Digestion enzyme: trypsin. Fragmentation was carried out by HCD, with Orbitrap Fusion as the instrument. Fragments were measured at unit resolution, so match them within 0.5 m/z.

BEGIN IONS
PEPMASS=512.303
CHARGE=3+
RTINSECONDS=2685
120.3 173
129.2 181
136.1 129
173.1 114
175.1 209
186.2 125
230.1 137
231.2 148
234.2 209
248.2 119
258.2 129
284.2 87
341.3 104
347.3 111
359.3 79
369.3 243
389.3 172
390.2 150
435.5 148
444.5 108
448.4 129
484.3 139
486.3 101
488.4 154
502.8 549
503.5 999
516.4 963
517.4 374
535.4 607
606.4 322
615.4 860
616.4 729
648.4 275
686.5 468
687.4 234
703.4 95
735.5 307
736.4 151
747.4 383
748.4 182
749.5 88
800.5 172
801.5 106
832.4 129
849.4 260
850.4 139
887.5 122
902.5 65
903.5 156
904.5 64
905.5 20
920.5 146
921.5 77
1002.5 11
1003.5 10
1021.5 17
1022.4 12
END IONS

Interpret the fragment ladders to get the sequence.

Taking the precursor at m/z 512.303 with its charge of 3+, we get a neutral mass of 1533.887 Da.

y ladder, read from the C-terminal end, beginning with water plus a proton (19.018):
y2 234.2: +215.2 = a gap that may be K/Q + S, or N + T (this step gives no order)
y3 347.3: +113.1 = L/I
y4 448.4: +101.1 = T
y5 535.4: +87.0 = S
y6 648.4: +113.0 = L/I
y7 735.5: +87.1 = S
y8 849.4: +113.9 = N
y9 920.5: +71.1 = A
Last y ion to MH+: 614.4 = a gap, left open

Beginning at a proton (1.007), read the b ions from the N-terminus:
b(n) 369.3: +368.3 = a gap, left open
b(n) 516.4: +147.1 = F
b(n) 615.4: +99.0 = V
b(n) 686.5: +71.1 = A
b(n) 800.5: +114.0 = N
b(n) 887.5: +87.0 = S

That gives [gap 368.3]FVANSLSTL[gap 215.2]; these steps do not settle the rest. Any L could be I.

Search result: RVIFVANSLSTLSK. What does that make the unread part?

RVI weighs 368.254, for the gap of 368.3.
SK weighs 215.127, for the gap of 215.2.
Whole peptide: calculated 1533.888 Da, measured 1533.887.

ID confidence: confident
Matched peaks:
m/z 120.3: imm F
m/z 234.2: y2
m/z 341.3: a3
m/z 347.3: y3
m/z 359.3: y7-H2O 2+
m/z 369.3: b3
m/z 435.5: b8-H2O 2+
m/z 444.5: b8 2+
m/z 448.4: y4
m/z 488.4: a4
m/z 516.4: b4
m/z 517.4: b4 isotope
m/z 535.4: y5
m/z 615.4: b5
m/z 648.4: y6
m/z 686.5: b6
m/z 687.4: b6 isotope
m/z 735.5: y7
m/z 736.4: y7 isotope
m/z 800.5: b7
m/z 801.5: b7 isotope
m/z 832.4: y8-NH3
m/z 849.4: y8
m/z 850.4: y8 isotope
m/z 887.5: b8
m/z 902.5: y9-H2O
m/z 920.5: y9
m/z 921.5: y9 isotope